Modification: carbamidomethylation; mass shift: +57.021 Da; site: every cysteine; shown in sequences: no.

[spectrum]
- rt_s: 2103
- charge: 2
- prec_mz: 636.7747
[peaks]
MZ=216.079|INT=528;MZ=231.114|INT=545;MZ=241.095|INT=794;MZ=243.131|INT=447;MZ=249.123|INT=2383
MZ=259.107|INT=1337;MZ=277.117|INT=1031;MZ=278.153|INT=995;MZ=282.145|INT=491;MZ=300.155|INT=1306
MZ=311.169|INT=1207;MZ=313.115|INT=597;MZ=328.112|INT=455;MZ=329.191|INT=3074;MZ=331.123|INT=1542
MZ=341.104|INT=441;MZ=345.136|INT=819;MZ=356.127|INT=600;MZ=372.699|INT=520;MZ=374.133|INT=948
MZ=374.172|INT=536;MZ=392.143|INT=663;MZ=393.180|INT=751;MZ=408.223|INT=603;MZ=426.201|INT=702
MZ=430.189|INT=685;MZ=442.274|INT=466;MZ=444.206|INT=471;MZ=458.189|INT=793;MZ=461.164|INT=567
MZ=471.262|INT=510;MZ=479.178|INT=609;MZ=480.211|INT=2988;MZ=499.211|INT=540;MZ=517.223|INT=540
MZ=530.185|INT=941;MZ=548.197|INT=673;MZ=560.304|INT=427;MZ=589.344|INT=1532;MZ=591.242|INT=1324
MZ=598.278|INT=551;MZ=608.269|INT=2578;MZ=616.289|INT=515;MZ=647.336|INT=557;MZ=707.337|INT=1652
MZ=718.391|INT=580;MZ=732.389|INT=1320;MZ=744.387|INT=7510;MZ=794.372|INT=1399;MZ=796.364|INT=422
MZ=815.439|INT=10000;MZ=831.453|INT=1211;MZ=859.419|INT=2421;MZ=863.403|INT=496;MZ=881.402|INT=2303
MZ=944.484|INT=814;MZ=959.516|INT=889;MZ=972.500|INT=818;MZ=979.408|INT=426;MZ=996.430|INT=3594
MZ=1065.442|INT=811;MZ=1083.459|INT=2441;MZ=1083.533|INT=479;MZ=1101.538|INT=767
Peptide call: (+42.01)-FSDSSVQSDMK (85%); or something unlisted (15%)
Mods: acetylation on the N-terminus
Calculated monoisotopic mass: 1271.5340 Da
Mass error: +0.7 ppm
Precursor neutral mass: 1271.535 Da
Peak labels: a2 249.123, b2-H2O 259.107, b2 277.117, y2 278.153, internal-QSD-H2O 313.115, internal-QSD 331.123, b3-H2O 374.133, b3 392.143, y3 393.180, internal-VQSD 430.189, b4-H2O 461.164, b4 479.178, y4 480.211, b5-H2O 548.197, y5-NH3 591.242, y5 608.269, y6 707.337, y7 794.372, y8 881.402, y9-NH3 979.408, y9 996.430, y10-H2O 1065.442, y10 1083.459

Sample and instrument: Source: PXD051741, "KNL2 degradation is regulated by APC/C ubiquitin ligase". The origin of the sample is Arabidopsis thaliana. Conditions of this sample: extract: IgG bead affinity purification, in-gel tryptic digest. For digestion, trypsin was used. The data come from maXis.